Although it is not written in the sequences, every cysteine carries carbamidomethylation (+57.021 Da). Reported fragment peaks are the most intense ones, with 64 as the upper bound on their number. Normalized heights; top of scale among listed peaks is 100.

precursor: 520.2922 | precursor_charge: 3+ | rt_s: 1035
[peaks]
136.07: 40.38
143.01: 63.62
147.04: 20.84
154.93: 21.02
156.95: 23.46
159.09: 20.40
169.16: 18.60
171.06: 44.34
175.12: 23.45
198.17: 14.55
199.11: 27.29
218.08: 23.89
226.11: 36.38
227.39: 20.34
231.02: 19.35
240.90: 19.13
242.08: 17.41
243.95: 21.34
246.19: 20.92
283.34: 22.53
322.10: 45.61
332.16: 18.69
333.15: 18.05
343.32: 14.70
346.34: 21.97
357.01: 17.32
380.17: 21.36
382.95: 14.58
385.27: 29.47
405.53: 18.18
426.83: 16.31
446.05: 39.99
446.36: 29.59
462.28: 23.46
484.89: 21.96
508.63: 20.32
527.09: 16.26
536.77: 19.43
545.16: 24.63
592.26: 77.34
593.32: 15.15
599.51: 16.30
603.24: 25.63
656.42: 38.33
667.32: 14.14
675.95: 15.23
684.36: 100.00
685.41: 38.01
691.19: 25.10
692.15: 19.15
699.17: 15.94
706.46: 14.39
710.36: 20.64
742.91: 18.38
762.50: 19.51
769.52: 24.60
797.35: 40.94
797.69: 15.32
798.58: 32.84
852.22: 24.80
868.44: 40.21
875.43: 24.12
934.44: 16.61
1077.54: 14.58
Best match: LIRDEGLAVMDKAK
Match probability: 99%
PTMs: none; Monoisotopic mass: 1557.8549 Da; Precursor mass error: -0.1 ppm; Bonds covered: 6 of 13; Source protein: Aspartyl/asparaginyl beta-hydroxylase (ASPH, Q12797); Organism: Homo sapiens; Observed mass: 1557.855 Da; Residues the ladder does not order: L1-G6, M10-K12
Annotation: 147.04 = y1, 199.11 = a2, 218.08 = y2, 346.34 = y6 2+ or y3, 592.26 = y5, 593.32 = y5 iso1, 667.32 = b6-NH3 or y12 2+, 684.36 = b6, 685.41 = b6 iso1, 691.19 = y6, 762.50 = y7, 797.35 = b7, 868.44 = b8, 875.43 = y8

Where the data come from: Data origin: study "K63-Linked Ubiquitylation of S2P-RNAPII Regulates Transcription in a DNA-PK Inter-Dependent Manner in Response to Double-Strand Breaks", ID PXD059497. The origin of the sample is Homo sapiens. Conditions of this sample: strain: U2OS; material: cell lysate immunoprecipitate; treatment: neocarzinostatin; time: 2 h; antibody: S2P-RNAPII; extract: immunoprecipitation, on-bead digestion. Protease: trypsin. Instrument = Orbitrap Fusion Lumos; fragmentation = HCD. Fragments were measured at unit resolution, so match them within 0.5 m/z.